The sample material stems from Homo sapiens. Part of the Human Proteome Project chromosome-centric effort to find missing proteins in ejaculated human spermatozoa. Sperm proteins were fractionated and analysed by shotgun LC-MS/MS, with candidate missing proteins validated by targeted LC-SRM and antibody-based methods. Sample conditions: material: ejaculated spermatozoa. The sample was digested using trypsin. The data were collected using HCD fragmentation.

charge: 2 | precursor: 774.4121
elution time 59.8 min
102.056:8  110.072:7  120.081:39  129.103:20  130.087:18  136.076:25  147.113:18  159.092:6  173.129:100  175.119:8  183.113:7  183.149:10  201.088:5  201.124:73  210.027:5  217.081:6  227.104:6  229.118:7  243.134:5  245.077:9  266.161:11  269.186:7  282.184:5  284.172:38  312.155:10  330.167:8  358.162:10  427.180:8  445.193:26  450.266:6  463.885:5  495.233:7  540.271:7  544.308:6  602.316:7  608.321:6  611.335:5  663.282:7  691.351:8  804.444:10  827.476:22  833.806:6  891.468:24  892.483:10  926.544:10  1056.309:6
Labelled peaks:
mz,ion
147.113,y1 +K
284.172,y2 +H
804.444,y6
891.468,y7 +S
201.124,b2 +SL
330.167,b3 +E
445.193,b4 +D
129.103,y1-H2O
130.087,y1-NH3
266.161,y2-H2O
827.476,y7-CH4SO
926.544,y8-CH4SO
183.113,b2-H2O
312.155,b3-H2O
427.180,b4-H2O
540.271,b5-H2O
173.129,a2
217.081,int. ED-CO
229.118,int. DL
243.134,int. LE
245.077,int. ED
358.162,int. LED
102.056,imm. E
110.072,imm. H
120.081,imm. F
Suggested sequence: SLEDLVSLFM[Oxidation]IHK
Reliability: 99%
Modifications: oxidation on M10
Formula: C70H114N16O21S
Calculated monoisotopic mass: 1546.8065 Da
Error: +2.0 ppm
Cleavages seen: 7 of 12
Protein match: Dynein axonemal heavy chain 3 (DNAH3, Q8TD57)
Location: 456-468
Protein's organism: Homo sapiens
Measured neutral mass: 1546.810 Da
Order taken from the database: S1-L2, L5-V6, L8-I11